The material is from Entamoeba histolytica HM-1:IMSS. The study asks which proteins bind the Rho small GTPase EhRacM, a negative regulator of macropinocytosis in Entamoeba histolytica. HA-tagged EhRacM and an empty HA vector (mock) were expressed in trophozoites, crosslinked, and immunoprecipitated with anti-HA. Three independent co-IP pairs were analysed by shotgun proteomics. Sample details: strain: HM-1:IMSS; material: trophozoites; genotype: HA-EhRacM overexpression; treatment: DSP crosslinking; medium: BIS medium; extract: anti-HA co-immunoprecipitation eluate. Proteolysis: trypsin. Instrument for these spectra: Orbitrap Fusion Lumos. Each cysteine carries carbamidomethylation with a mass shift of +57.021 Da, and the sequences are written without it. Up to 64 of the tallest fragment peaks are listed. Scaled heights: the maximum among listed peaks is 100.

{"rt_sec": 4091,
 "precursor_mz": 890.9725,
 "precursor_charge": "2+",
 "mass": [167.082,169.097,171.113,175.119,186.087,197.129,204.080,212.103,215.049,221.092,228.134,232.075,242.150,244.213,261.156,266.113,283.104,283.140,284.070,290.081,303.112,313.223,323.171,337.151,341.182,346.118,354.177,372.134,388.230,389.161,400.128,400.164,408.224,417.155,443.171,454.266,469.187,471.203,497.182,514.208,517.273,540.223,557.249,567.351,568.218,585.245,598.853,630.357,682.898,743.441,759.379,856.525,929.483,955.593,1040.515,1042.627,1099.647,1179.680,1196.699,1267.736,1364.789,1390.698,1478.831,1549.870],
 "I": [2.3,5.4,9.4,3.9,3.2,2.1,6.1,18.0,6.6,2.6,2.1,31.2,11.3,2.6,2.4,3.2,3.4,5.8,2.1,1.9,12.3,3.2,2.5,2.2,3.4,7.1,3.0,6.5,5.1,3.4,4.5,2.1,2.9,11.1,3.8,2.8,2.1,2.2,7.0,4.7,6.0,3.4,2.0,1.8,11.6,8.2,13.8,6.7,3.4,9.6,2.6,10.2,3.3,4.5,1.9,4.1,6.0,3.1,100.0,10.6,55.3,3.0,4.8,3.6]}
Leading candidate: ACANPAPGSVILLENVR
Assignment confidence: near certain, 99%
Intensity explained: 82% | Backbone bonds with an ion: 14 of 16 | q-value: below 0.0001 | Precursor neutral mass: 1779.930 Da
Annotated peaks:
| m/z | ion |
|---|---|
| 169.097 | int(PA) |
| 175.119 | y1 |
| 186.087 | int(AN) |
| 204.080 | a2 |
| 212.103 | int(NP) |
| 232.075 | b2 |
| 283.140 | int(ANP) |
| 303.112 | b3 |
| 323.171 | int(PAPG) |
| 341.182 | int(PGSV) |
| 346.118 | int(CAN) |
| 354.177 | int(ANPA) |
| 388.230 | y3 |
| 389.161 | a4 |
| 400.128 | b4-NH3 |
| 417.155 | b4 |
| 443.171 | int(CANP) |
| 454.266 | int(PGSVI) |
| 497.182 | b5-NH3 |
| 514.208 | b5 |
| 517.273 | y4 |
| 557.249 | a6 |
| 567.351 | int(PGSVIL) |
| 568.218 | b6-NH3 |
| 585.245 | b6 |
| 598.853 | y11^2+ |
| 630.357 | y5 |
| 682.898 | y13^2+ |
| 743.441 | y6 |
| 856.525 | y7 |
| 955.593 | y8 |
| 1042.627 | y9 |
| 1099.647 | y10 |
| 1179.680 | y11-NH3 |
| 1196.699 | y11 |
| 1267.736 | y12 |
| 1364.789 | y13 |
| 1478.831 | y14 |
| 1549.870 | y15 |